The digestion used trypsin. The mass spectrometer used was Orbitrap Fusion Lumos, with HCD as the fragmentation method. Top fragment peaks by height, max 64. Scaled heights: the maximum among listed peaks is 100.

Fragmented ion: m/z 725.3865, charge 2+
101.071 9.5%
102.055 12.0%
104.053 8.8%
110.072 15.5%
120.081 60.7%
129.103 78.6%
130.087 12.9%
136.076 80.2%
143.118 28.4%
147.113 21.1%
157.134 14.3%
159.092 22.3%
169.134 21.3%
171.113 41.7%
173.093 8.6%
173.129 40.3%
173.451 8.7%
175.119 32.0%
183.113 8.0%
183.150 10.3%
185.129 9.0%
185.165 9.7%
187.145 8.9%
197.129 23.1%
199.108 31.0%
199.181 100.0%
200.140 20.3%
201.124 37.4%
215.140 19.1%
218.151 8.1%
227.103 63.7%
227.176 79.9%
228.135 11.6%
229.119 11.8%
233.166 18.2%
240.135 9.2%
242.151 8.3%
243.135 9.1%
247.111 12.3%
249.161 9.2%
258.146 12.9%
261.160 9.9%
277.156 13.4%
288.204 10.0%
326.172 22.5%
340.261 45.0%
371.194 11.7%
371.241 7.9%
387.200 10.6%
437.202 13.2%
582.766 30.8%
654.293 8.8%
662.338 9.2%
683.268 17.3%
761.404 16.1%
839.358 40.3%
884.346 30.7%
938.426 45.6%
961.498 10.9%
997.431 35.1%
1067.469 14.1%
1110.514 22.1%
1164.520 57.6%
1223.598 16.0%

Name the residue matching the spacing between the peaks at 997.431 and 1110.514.
The two peaks differ by 113.083; this matches leucine or isoleucine (L/I), residue mass 113.084.

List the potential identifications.
LILLIDDC(+57.02)EFAK - 0.99

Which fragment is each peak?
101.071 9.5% unknown
102.055 12.0% immonium E
104.053 8.8% unknown
110.072 15.5% unknown
120.081 60.7% immonium F
129.103 78.6% y1-H2O
130.087 12.9% y1-NH3
136.076 80.2% unknown
143.118 28.4% unknown
147.113 21.1% y1
157.134 14.3% unknown
159.092 22.3% unknown
169.134 21.3% unknown
171.113 41.7% unknown
173.093 8.6% unknown
173.129 40.3% unknown
173.451 8.7% unknown
175.119 32.0% unknown
183.113 8.0% unknown
183.150 10.3% unknown
185.129 9.0% unknown
185.165 9.7% unknown
187.145 8.9% unknown
197.129 23.1% unknown
199.108 31.0% unknown
199.181 100.0% a2
200.140 20.3% y2-H2O
201.124 37.4% y2-NH3
215.140 19.1% unknown
218.151 8.1% y2
227.103 63.7% unknown
227.176 79.9% b2
228.135 11.6% unknown
229.119 11.8% unknown
233.166 18.2% unknown
240.135 9.2% unknown
242.151 8.3% unknown
243.135 9.1% unknown
247.111 12.3% unknown
249.161 9.2% unknown
258.146 12.9% unknown
261.160 9.9% unknown
277.156 13.4% unknown
288.204 10.0% unknown
326.172 22.5% unknown
340.261 45.0% b3
371.194 11.7% unknown
371.241 7.9% unknown
387.200 10.6% unknown
437.202 13.2% unknown
582.766 30.8% unknown
654.293 8.8% y5
662.338 9.2% unknown
683.268 17.3% unknown
761.404 16.1% unknown
839.358 40.3% unknown
884.346 30.7% y7
938.426 45.6% unknown
961.498 10.9% unknown
997.431 35.1% y8
1067.469 14.1% unknown
1110.514 22.1% y9
1164.520 57.6% unknown
1223.598 16.0% y10
Probable second peptide in the scan: VAIPEVGVMDMMR (2+), giving b2 171.113 | y1 175.119 | y3 437.202 | y5 683.268 | y7 839.358 | y8 938.426 | y9 1067.469 | y10 1164.520